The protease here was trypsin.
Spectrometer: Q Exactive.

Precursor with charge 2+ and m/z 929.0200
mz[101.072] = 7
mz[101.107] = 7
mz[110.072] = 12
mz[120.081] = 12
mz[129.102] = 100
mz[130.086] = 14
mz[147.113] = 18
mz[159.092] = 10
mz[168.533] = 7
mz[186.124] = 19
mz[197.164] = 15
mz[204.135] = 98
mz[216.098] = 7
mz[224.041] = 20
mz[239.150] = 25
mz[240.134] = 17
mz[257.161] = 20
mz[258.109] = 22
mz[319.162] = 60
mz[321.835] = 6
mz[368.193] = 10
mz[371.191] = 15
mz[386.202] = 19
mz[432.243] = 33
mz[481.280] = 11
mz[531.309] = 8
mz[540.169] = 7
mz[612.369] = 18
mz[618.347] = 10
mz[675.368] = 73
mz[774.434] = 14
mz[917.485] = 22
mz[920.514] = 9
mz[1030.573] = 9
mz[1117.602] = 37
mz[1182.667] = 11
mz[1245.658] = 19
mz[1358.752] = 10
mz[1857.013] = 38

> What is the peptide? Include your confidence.
KQELLQSLE(+14.02)VGSVLDGK, 90%

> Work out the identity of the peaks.
ion	m/z
y1	147.113
y2	204.135
y3	319.162
y4	432.243
y5	531.309
y6	618.347
y7	675.368
y8	774.434
y9	917.485
y10	1030.573
y11	1117.602
y12	1245.658
y13	1358.752
b2	257.161
b3	386.202
b5	612.369
b10	1182.667
y1-H2O	129.102
y1-NH3	130.086
y2-H2O	186.124
b2-H2O	239.150
b2-NH3	240.134
b3-H2O	368.193
b4-H2O	481.280
a1	101.107
precursor-NH3^2	920.514
internal QS	216.098
internal QE	258.109
internal QEL	371.191
Q immonium	101.072

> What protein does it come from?
Small ribosomal subunit protein bS1 homolog (ypfD, P38494), residues 178 to 194.

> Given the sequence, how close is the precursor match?
m/z (calc) = 929.0200; error = 0.0 ppm.

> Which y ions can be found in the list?
y1, y2, y3, y4, y5, y6, y7, y8, y9, y10, y11, y12 and y13.